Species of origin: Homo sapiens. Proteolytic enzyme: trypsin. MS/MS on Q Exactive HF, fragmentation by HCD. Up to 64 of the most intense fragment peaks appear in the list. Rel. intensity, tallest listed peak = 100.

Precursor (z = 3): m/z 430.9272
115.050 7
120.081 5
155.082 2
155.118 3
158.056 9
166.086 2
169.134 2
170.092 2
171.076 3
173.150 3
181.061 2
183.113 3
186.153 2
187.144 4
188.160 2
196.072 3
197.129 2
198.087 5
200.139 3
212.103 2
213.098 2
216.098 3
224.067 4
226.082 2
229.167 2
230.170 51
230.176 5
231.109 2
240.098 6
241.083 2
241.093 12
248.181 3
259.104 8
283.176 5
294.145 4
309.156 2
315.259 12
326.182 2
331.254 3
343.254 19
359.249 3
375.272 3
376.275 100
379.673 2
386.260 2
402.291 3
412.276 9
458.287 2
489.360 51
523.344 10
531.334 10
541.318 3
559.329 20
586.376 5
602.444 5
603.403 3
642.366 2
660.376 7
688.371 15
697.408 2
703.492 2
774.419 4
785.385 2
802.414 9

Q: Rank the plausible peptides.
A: [TMT6plex]-ISEENIK[TMT6plex] (0.95)

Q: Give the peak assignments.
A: y1 (376.275), cleaved tag (230.170), y2 (489.360), b3 (559.329), b1 (343.254), b4 (688.371), a1 (315.259), a3 (531.334), b5 (802.414), b2-18 (412.276), a4 (660.376), y3-17 (586.376), a5 (774.419), y1-17 (359.249), a2 (402.291), b3-18 (541.318), y3 (603.403), b5-17 (785.385)